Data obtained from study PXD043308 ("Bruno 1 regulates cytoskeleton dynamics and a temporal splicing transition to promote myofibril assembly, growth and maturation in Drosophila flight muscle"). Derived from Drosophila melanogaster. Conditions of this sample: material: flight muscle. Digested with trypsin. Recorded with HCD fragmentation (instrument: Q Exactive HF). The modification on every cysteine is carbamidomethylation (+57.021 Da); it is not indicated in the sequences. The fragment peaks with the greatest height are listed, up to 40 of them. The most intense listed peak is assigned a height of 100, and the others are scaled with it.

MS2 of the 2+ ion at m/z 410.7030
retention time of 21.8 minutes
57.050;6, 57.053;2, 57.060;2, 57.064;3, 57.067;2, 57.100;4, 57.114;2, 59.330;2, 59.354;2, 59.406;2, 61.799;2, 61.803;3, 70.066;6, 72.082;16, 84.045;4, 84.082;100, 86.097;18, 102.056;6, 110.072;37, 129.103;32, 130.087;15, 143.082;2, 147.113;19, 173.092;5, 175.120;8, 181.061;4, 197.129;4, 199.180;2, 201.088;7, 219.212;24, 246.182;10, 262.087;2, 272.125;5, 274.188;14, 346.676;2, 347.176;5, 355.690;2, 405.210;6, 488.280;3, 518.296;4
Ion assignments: 175.12 [y(1)+] | 274.19 [y(2)+] | 488.28 [y(4)+] | 262.09 [b(2)+] | 72.08 [imm V]
Candidates, best first:
#1 NM(ox)AVDVR (prob. 90%)
Modified residues: oxidation on M2
Formula: C32H57N11O12S
Calculated monoisotopic mass: 819.3909 Da
Error: +0.7 ppm
Explained intensity: 11%
Bonds covered: 4 of 6